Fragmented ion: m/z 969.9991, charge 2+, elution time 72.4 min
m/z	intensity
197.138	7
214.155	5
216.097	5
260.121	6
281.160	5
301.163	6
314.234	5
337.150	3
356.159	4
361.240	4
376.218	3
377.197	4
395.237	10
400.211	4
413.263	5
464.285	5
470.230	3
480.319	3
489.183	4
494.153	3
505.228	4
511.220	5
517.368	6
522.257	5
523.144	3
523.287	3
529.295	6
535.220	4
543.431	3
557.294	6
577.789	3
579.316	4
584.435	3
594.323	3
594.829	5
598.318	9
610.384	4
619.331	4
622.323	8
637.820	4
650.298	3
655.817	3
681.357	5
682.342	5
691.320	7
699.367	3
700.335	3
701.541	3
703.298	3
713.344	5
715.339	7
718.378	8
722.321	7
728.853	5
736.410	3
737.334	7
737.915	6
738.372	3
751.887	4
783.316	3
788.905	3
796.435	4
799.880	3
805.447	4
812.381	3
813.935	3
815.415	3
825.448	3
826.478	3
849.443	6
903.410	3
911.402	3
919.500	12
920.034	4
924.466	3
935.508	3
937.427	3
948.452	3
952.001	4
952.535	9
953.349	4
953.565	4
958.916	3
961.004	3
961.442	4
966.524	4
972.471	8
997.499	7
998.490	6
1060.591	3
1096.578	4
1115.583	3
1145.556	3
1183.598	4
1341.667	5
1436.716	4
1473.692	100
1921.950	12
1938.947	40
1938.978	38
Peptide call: QIVAEGTGSVSDVSFSSIR - probable
Calculated mass: 1937.9694 Da; Share of listed intensity explained: 15%; Protein match: Meiotically up-regulated gene 190 protein (mug190, Q9USG8); Protein's organism: Schizosaccharomyces pombe; Observed mass: 1937.984 Da; Residues the ladder does not order: Q1-V3, A4-G6, S11-R19
Fragment ions: a_2+ at 214.155, b_5-H2O+ at 523.287, b_6+ at 598.318, b_7-H2O+ at 681.357, b_7-NH3+ at 682.342, b_7+ at 699.367, b_8-H2O+ at 738.372, y_16++ at 799.880, y_9+ at 997.499, y_10+ at 1096.578, y_11+ at 1183.598, y_13+ at 1341.667, precursor+ at 1938.978

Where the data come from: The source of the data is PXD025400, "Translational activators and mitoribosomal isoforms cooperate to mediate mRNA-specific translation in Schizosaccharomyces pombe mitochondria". Sample organism: Schizosaccharomyces pombe 927. Sample details: material: mitochondria; extract: anti-cMyc immunoprecipitate. For digestion, trypsin was used. The measurements were made on timsTOF Pro.